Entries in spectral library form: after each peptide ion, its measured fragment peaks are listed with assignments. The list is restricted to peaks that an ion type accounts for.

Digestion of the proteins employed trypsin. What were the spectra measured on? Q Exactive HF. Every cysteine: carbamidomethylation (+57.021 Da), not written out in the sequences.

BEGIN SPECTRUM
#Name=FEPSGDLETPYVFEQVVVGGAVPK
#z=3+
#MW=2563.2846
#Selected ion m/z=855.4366
| Product m/z | Int. (%) | Ion |
| :--- | :--- | :--- |
| 226.154 | 21 | y_2-H2O |
| 228.134 | 16 | internal GAV |
| 244.165 | 100 | y_2 |
| 249.123 | 31 | a_2 |
| 277.119 | 36 | b_2 |
| 285.154 | 22 | internal VGGA |
| 286.138 | 12 | internal GDL |
| 313.186 | 7 | internal VVGG |
| 343.233 | 12 | y_3 |
| 360.193 | 11 | internal PYV |
| 405.175 | 15 | internal FEQ |
| 528.316 | 33 | y_6 |
| 599.263 | 17 | internal PSGDLE |
| 627.387 | 24 | y_7 |
| 726.455 | 40 | y_8 |
| 746.339 | 11 | b_7 |
| 764.364 | 14 | internal PYVFEQ |
| 825.506 | 13 | y_9 |
| 875.394 | 14 | b_8 |
| 953.564 | 14 | y_10 |
| 958.419 | 13 | b_9-H2O |
| 976.422 | 18 | b_9 |
| 1335.602 | 12 | b_12 |
END SPECTRUM
Match confidence: confident, 99%

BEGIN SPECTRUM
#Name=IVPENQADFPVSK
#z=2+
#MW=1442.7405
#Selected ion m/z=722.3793
| Product m/z | Int. (%) | Ion |
| :--- | :--- | :--- |
| 101.071 | 18 | imm Q |
| 120.081 | 49 | imm F |
| 129.102 | 65 | y_1-H2O |
| 130.086 | 29 | y_1-NH3 |
| 147.113 | 55 | y_1 |
| 185.165 | 100 | a_2 |
| 213.160 | 40 | b_2 |
| 234.145 | 52 | y_2 |
| 310.212 | 34 | b_3 |
| 341.145 | 32 | internal PEN |
| 430.266 | 72 | y_4 |
| 469.202 | 22 | internal PENQ |
| 577.337 | 49 | y_5 |
| 616.297 | 37 | y_11++ |
| 655.269 | 26 | internal PENQAD |
| 692.354 | 16 | y_6 |
| 763.395 | 26 | y_7 |
| 1005.492 | 33 | y_9 |
| 1134.545 | 17 | y_10 |
| 1231.595 | 20 | y_11 |
END SPECTRUM
Match confidence: confident, 99%

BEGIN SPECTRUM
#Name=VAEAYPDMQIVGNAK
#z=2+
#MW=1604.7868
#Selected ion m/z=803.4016
| Product m/z | Int. (%) | Ion |
| :--- | :--- | :--- |
| 129.102 | 19 | y_1-H2O |
| 136.076 | 49 | imm Y |
| 143.118 | 53 | a_2 |
| 147.113 | 17 | y_1 |
| 171.112 | 96 | b_2 |
| 201.087 | 55 | internal AE |
| 207.112 | 10 | internal AY-CO |
| 213.086 | 21 | internal PD |
| 218.149 | 16 | y_2 |
| 235.107 | 18 | internal AY |
| 272.124 | 70 | internal AEA |
| 300.154 | 53 | b_3 |
| 332.193 | 5 | y_3 |
| 344.127 | 8 | internal PDM |
| 364.149 | 8 | internal EAY |
| 371.193 | 37 | b_4 |
| 372.188 | 7 | y_4-NH3 |
| 389.214 | 43 | y_4 |
| 435.186 | 6 | internal AEAY |
| 472.185 | 53 | internal PDMQ |
| 488.280 | 50 | y_5 |
| 536.777 | 9 | y_10++ |
| 601.367 | 20 | y_6 |
| 684.337 | 10 | internal PDMQIV |
| 860.458 | 21 | y_8 |
| 975.496 | 7 | y_9 |
| 1055.506 | 7 | y_10-NH3 |
| 1072.547 | 100 | y_10 |
| 1235.602 | 17 | y_11 |
END SPECTRUM
Match confidence: confident, 99%